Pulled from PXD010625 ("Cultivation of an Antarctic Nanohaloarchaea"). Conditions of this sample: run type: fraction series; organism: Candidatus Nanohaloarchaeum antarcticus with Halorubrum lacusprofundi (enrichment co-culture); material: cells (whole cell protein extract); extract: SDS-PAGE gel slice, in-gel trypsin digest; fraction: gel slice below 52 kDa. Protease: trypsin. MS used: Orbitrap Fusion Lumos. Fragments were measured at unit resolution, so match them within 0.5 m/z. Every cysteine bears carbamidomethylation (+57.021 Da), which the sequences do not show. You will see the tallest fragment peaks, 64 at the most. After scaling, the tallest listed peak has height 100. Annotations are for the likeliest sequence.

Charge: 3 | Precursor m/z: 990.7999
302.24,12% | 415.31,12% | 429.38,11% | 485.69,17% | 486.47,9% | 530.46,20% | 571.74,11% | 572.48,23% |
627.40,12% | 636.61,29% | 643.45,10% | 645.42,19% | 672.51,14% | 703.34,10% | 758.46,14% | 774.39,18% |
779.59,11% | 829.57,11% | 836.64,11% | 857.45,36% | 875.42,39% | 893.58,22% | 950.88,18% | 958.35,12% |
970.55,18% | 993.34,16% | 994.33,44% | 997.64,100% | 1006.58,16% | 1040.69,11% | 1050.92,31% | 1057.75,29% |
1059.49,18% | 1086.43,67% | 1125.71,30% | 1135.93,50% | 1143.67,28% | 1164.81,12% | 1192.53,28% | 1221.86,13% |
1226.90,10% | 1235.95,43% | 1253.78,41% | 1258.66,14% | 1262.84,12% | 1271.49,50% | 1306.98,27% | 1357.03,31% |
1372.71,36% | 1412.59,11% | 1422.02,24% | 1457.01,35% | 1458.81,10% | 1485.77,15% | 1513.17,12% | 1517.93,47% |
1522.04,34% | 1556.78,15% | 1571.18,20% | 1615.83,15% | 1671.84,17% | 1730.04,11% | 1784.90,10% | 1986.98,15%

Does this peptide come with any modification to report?
No modification to report.

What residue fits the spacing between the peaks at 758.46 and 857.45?
Gap: 98.99 | Match: valine (V) | Residue mass: 99.07

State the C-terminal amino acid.
Arginine, R.

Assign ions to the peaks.
893.58 (y7) | 1006.58 (y8 +L) | 1143.67 (y9 +H) | 572.48 (y9++) | 1258.66 (y10 +D) | 1372.71 (y11 +N) | 1556.78 (y13 +AI) | 1671.84 (y14 +D) | 836.64 (y14++) | 1784.90 (y15 +L) | 993.34 (y17++ +AE) | 1057.75 (y18++ +E) | 1164.81 (y20++ +DV) | 415.31 (b4) | 643.45 (b6 +LD) | 758.46 (b7 +D) | 857.45 (b8 +V) | 429.38 (b8++) | 1485.77 (y12 or b14)

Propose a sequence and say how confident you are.
LGEDLDDVEAELDAINDHLEELEAFR (99%)

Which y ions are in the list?
y7, y8, y9, y10, y11, y13, y14, y15, y17, y18 and y20.

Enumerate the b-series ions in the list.
b4, b6, b7 and b8.